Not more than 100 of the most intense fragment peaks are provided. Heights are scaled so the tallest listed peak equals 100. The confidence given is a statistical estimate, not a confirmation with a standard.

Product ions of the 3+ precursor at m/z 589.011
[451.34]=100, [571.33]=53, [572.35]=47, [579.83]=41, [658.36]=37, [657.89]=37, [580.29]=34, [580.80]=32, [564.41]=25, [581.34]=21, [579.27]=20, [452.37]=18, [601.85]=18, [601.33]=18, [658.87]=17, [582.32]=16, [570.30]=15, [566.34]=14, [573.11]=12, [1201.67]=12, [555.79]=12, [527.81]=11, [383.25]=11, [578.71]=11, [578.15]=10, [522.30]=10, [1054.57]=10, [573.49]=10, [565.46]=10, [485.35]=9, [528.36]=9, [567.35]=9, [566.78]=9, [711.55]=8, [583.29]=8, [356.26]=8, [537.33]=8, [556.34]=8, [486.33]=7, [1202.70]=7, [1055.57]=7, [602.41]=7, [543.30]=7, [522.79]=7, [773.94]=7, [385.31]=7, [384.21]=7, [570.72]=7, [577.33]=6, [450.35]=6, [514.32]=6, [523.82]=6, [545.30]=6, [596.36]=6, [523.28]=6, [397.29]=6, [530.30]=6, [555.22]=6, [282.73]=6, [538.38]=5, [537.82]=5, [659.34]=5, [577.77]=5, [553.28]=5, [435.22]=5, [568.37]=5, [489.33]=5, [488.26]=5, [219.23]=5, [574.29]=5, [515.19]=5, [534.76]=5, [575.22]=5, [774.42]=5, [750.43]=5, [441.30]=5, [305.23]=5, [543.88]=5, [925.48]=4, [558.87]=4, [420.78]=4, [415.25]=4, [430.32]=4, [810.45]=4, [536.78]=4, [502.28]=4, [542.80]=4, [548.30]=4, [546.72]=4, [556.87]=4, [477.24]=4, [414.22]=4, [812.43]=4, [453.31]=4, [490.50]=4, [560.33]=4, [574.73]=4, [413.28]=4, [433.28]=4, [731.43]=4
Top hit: VDLLNQEIEFLK[iTRAQ8plex]
Probability correct: 99%
Modifications: an iTRAQ 8-plex tag on K12
Formula: C74[13C]7H133N18[15N]O24
Monoisotopic mass: 1763.9976 Da
Intensity explained: 28%
Bonds covered: 7 of 11
Protein match: Keratin, type II cytoskeletal 2 epidermal (KRT2, P35908)
Taxon: Homo sapiens
Precursor neutral mass: 1764.011 Da
Order not shown by the fragments: V1-L4, Q6-E7
Peaks accounted for:
- 356.26: y3++
- 441.30: b4+
- 451.34: y1+
- 452.37: y1+ 13C
- 527.81: b9++
- 537.33: b5-H2O+
- 555.22: b5+
- 564.41: y2+
- 565.46: y2+ 13C
- 601.33: b10++
- 657.89: b11++
- 711.55: y3+
- 812.43: b7+
- 925.48: b8+
- 1054.57: b9+
- 1055.57: b9+ 13C
- 1201.67: b10+
- 1202.70: b10+ 13C

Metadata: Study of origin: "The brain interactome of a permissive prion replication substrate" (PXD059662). The sample was sourced from Mus musculus. Sample conditions: material: brain; treatment: in vivo formaldehyde crosslinking (transcardiac perfusion); extract: anti-PrP immunoprecipitation eluate (HuM-D18 Fab), tryptic peptides. For digestion, trypsin was used. Fragmentation: CID; instrument: Orbitrap Fusion. Low-resolution MS/MS; allow 0.5 m/z on fragment masses.